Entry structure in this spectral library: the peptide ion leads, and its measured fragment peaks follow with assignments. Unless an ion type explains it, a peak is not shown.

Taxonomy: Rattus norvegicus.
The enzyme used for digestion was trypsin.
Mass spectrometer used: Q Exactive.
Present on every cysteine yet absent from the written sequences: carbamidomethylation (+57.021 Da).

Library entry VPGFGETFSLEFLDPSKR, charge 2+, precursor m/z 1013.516
120.080 ... 350 [imm. F]
155.081 ... 120 [int(PG)]
169.133 ... 109 [a(2)]
175.118 ... 290 [y(1)]
197.129 ... 142 [b(2)]
201.122 ... 110 [int(SL)]
254.149 ... 54 [b(3)]
302.151 ... 56 [int(PGF)]
487.300 ... 1000 [y(4)]
862.480 ... 109 [y(7)]
991.525 ... 61 [y(8)]
1191.653 ... 118 [y(10)]
1338.720 ... 55 [y(11)]
1439.734 ... 131 [y(12)]
Estimated probability: 99%

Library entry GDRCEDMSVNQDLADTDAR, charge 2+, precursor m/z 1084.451
158.092 ... 43 [y(1)-NH3]
175.118 ... 150 [y(1)]
229.129 ... 41 [y(2)-NH3]
246.156 ... 1000 [y(2)]
329.153 ... 52 [b(3)]
462.227 ... 314 [y(4)]
577.256 ... 43 [y(5)]
618.227 ... 59 [b(5)]
733.252 ... 352 [b(6)]
761.368 ... 225 [y(7)]
998.429 ... 54 [y(17)^2+]
1075.929 ... 50 [parent-NH3^2+]
1217.592 ... 32 [y(11)]
1407.528 ... 134 [b(12)]
1435.648 ... 149 [y(13)]
1706.696 ... 118 [b(15)]
1922.733 ... 141 [b(17)]
Estimated probability: 99%

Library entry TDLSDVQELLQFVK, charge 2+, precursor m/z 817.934
120.080 ... 251 [imm. F]
129.102 ... 186 [y(1)-H2O]
130.086 ... 190 [y(1)-NH3]
147.113 ... 329 [y(1)]
173.128 ... 99 [int(LS-CO)]
189.086 ... 258 [a(2)]
201.122 ... 330 [int(LS)]
217.083 ... 1000 [b(2)]
242.149 ... 128 [int(LQ)]
246.182 ... 158 [y(2)]
330.163 ... 231 [b(3)]
393.252 ... 325 [y(3)]
399.184 ... 155 [b(4)-H2O]
417.198 ... 109 [b(4)]
503.298 ... 88 [y(4)-H2O]
514.215 ... 155 [b(5)-H2O]
521.304 ... 297 [y(4)]
532.220 ... 188 [b(5)]
634.385 ... 278 [y(5)]
747.467 ... 208 [y(6)]
876.514 ... 263 [y(7)]
987.537 ... 208 [y(8)-NH3]
1004.568 ... 445 [y(8)]
1103.660 ... 190 [y(9)]
1218.675 ... 234 [y(10)]
1305.697 ... 354 [y(11)]
Estimated probability: 99%

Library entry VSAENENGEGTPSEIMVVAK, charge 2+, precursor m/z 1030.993
129.102 ... 514 [y(1)-H2O]
147.113 ... 347 [y(1)]
169.097 ... 266 [b(2)-H2O]
218.148 ... 537 [y(2)]
240.135 ... 395 [b(3)-H2O]
244.091 ... 389 [int(GEG)]
317.216 ... 713 [y(3)]
416.286 ... 360 [y(4)]
547.327 ... 459 [y(5)]
613.251 ... 191 [b(6)-NH3]
630.267 ... 161 [b(6)]
657.326 ... 324 [int(PSEIMV)]
660.414 ... 198 [y(6)]
973.527 ... 1000 [y(9)]
1131.611 ... 461 [y(11)]
1317.687 ... 353 [y(13)]
Estimated probability: 99%